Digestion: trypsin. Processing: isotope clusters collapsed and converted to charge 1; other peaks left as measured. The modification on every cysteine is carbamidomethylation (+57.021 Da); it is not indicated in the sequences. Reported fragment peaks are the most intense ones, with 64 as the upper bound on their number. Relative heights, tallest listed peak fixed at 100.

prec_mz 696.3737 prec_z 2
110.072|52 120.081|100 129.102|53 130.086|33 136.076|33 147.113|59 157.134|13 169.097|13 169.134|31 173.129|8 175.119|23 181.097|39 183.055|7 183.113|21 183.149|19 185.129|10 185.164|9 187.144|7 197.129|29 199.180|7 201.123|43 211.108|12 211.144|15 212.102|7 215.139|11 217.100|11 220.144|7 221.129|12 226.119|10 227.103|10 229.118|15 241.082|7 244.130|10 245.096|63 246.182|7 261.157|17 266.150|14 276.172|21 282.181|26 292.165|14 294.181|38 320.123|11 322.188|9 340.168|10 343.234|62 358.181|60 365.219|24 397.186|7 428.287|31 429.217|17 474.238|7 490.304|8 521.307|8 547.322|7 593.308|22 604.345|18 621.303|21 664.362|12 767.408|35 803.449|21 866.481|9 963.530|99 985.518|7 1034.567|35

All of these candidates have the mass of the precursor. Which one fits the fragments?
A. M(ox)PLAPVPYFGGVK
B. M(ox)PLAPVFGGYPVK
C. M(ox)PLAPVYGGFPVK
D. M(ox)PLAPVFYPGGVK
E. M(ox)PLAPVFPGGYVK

The answer is C. Matches (b and y ions) = 9 for A, 10 for B, 13 for C, 9 for D and 9 for E.

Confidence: 0.99
Explained peaks: immonium F (120.081), y1-18 (129.102), y1-17 (130.086), immonium Y (136.076), y1 (147.113), internal-LA-28 (157.134), internal-AP (169.097), internal-PV-28 (169.134), b2-64 (181.097), internal-PL-28 (183.149), internal-LA (185.129), internal-PV (197.129), internal-PL (211.144), a2 (217.100), b2 (245.096), y2 (246.182), internal-PLA (282.181), b3-64 (294.181), b3-18 (340.168), y3 (343.234), b3 (358.181), b4-64 (365.219), b4 (429.217), internal-PVYGG (474.238), y4 (490.304), y5 (547.322), y6 (604.345), internal-PVYGGF (621.303), y7 (767.408), y8 (866.481), y9 (963.530), b10-64 (985.518), y10 (1034.567)